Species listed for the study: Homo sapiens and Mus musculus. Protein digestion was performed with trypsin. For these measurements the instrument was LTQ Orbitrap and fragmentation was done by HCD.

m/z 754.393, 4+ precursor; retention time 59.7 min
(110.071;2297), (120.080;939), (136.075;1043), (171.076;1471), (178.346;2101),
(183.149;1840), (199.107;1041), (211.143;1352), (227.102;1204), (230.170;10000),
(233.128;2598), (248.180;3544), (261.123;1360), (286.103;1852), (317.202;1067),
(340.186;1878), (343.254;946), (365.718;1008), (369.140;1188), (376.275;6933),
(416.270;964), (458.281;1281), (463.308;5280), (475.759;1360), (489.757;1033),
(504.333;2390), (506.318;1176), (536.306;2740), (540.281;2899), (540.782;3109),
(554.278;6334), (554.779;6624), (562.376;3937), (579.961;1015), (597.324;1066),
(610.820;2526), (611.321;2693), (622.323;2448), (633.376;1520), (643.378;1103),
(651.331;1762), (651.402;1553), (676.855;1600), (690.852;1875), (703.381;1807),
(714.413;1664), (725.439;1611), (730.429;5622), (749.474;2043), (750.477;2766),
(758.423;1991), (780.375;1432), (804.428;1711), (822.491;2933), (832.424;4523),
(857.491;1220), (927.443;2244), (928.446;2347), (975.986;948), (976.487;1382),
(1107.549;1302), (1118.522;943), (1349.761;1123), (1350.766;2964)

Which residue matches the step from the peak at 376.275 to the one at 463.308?
The residue mass of serine (S) is 87.032, which matches the gap of 87.033.

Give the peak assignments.
y1 376.28
y2 463.31
y3 562.38
y4 725.44
y5 822.49
b1 343.25
b2 506.32
b3 643.38
b4 714.41
b8 2+ 622.32
b9 2+ 690.85
b14 2+ 975.99
internal-IEP 340.19
imm H 110.07
imm Y 136.08
cleaved tag 230.17
b14 2+ isotope 976.49

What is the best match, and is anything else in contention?
(+229.16)-LYHAHTYQHLQDVDIEPYVSK(+229.16) - highly likely

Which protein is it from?
C-Jun-amino-terminal kinase-interacting protein 4 (SPAG9, O60271, Homo sapiens), residues 1114 to 1134; the same sequence is also encoded elsewhere (other genes: 1).

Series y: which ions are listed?
y1, y2, y3, y4 and y5.